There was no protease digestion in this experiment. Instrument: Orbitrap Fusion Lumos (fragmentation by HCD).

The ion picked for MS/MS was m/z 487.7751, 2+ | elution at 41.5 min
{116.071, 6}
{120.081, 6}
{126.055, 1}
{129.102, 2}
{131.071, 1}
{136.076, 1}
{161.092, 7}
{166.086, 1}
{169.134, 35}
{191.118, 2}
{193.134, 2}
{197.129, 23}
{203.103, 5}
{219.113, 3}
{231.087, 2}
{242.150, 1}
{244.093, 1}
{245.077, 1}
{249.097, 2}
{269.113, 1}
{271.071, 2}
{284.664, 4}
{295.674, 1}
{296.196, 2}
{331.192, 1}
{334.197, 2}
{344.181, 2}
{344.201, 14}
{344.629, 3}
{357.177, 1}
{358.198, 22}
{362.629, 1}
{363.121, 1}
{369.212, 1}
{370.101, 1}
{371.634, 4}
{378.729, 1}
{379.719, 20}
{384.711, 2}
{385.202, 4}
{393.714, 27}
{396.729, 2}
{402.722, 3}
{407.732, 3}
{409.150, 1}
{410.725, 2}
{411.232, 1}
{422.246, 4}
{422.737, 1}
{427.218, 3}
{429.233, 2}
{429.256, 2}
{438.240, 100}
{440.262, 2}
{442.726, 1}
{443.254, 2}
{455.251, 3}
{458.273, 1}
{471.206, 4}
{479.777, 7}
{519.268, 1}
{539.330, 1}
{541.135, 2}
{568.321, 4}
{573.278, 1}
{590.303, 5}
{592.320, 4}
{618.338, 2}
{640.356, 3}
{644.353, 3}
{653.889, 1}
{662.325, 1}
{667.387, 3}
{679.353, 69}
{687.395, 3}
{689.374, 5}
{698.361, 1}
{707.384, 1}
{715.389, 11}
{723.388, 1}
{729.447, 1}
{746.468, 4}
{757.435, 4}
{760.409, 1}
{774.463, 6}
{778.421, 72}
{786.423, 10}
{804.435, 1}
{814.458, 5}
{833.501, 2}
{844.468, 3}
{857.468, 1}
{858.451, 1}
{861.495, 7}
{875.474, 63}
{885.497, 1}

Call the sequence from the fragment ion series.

Precursor neutral mass is 973.536 Da (m/z 487.7751, charge state 2+).

y series, C-terminal end first, starting from the mass of water plus a proton (19.018):
y2 161.092: +142.074 = a gap consistent with A + A
y 592.320: +431.228 = residues left unassigned
y 679.353: +87.033 = S
y 778.421: +99.068 = V
y 875.474: +97.053 = P
From the final y ion to the whole peptide (MH+): 99.07 = V

b ladder from the N-terminus, baseline proton = 1.007:
b2 197.129: +196.122 = tentatively P + V, order unknown
b3 296.196: +99.067 = V
b5 539.330: +243.134 = tentatively D + K, or R + S, order unknown
b6 667.387: +128.057 = Q
b7 814.458: +147.071 = F
b8 885.497: +71.039 = A
Subtracting water and the last b ion from MH+: 71.04 = A

The complement of y 592.320 lies 156.10 from b 539.330: R

Calculated mass 973.535 Da; matched peptide VPVSRQFAA.

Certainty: almost certain
Marked peaks:
ion	m/z
y2	161.092
y5	592.320
y6	679.353
y7	778.421
y8	875.474
y8(2+)	438.240
b2	197.129
b3	296.196
b5	539.330
b6	667.387
b6(2+)	334.197
b7	814.458
b7(2+)	407.732
b8	885.497
b8(2+)	443.254
y6-17	662.325
y7-18	760.409
y8-18	857.468
y8-17	858.451
y8-18(2+)	429.233
a2	169.134
internal-FA-28	191.118
internal-FA	219.113
internal-PVSR	440.262
internal-SRQF	519.268
internal-PVSRQ	568.321
internal-PVSRQF	715.389
imm F	120.081